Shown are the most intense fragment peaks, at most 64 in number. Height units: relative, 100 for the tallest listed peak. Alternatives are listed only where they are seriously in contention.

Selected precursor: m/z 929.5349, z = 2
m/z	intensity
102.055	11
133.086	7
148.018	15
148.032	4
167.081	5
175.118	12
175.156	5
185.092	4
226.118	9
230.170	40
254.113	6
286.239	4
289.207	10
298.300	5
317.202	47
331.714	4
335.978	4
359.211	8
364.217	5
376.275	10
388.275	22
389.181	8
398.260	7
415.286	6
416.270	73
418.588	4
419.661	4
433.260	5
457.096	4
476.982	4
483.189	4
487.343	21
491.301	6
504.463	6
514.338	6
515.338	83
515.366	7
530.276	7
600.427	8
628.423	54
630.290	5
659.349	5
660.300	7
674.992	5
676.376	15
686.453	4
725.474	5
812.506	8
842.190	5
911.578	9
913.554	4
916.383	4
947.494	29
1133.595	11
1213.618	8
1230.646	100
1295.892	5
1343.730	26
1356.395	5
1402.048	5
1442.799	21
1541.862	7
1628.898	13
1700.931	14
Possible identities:
- [TMT6plex]-SVVLPSVPSSPQYIR (very high, 99%)
Molecular formula: C82[13C]4H141N20[15N]O24; Error: -0.6 ppm; Bond coverage: 9 of 14; Protein match: Acetyl-coenzyme A thioesterase (Acot12, Q9DBK0); Location: 474-488; Protein's organism: Mus musculus; Order not fixed by the main ion series: P8-S10, P11-I14
Fragment annotation:
internal PS-H2O: 167.081
y1: 175.118
internal PS: 185.092
internal PQ: 226.118
intact tag: 230.170
a1: 289.207
b1: 317.202
a2: 388.275
internal PQY: 389.181
b2-H2O: 398.260
b2: 416.270
a3: 487.343
b3: 515.338
a4: 600.427
b4: 628.423
y5-NH3: 659.349
internal PSSPQY: 660.300
y5: 676.376
b5: 725.474
b6: 812.506
b7: 911.578
y8: 947.494
y10: 1133.595
y11-NH3: 1213.618
y11: 1230.646
y12: 1343.730
y13: 1442.799
y14: 1541.862

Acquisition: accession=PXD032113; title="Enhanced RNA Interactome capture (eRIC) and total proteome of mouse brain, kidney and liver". The sample under study is from Mus musculus. Cleaved with trypsin. The data come from Orbitrap Fusion Lumos.